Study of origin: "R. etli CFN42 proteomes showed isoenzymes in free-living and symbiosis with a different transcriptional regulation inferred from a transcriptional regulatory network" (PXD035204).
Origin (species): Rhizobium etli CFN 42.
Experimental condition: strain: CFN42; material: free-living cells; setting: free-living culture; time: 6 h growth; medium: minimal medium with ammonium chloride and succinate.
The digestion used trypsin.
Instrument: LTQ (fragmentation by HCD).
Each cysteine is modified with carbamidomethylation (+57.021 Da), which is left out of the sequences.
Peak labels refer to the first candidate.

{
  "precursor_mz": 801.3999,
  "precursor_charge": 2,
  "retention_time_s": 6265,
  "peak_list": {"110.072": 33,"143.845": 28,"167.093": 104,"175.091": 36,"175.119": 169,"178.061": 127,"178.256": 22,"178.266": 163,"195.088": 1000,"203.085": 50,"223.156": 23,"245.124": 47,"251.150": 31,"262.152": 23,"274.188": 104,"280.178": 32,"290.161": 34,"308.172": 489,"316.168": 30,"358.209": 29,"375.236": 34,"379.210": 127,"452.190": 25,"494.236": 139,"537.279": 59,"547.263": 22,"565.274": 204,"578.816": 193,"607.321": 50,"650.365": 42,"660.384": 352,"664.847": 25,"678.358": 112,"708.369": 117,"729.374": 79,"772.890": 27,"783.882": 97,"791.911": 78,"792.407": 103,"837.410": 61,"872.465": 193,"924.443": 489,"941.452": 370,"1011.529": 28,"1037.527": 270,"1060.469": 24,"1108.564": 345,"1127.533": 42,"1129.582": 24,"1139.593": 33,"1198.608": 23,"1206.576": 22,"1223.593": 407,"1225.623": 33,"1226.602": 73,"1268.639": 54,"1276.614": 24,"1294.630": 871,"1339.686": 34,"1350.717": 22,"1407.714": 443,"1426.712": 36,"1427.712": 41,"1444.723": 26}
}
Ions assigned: 175.119: y1 +R | 274.188: y2 +V | 607.321: y5 +GFE | 708.369: y6 +T | 837.410: y7 +E | 924.443: y8 +S | 1037.527: y9 +I | 1108.564: y10 +A | 1223.593: y11 +D | 1294.630: y12 +A | 1407.714: y13 +I | 772.890: y14^2 +H | 195.088: b2 +GH | 308.172: b3 +I | 379.210: b4 +A | 494.236: b5 +D | 565.274: b6 +A | 678.358: b7 +I | 1206.576: y11-NH3 | 1276.614: y12-H2O | 290.161: b3-H2O | 547.263: b6-H2O | 167.093: a2 | 280.178: a3 | 537.279: a6 | 650.365: a7 | 223.156: internal HI-CO | 251.150: internal HI | 110.072: immonium H
Putative peptide: GHIADAISETGFEVR
How sure: 0.99
Other possibilities: none close
Monoisotopic mass: 1600.7845 Da; Mass error: +0.4 ppm; Cleavages seen: 12 of 14; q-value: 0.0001; Species: Rhizobium etli; Precursor neutral mass: 1600.785 Da; Stretches of unproven order: G11-E13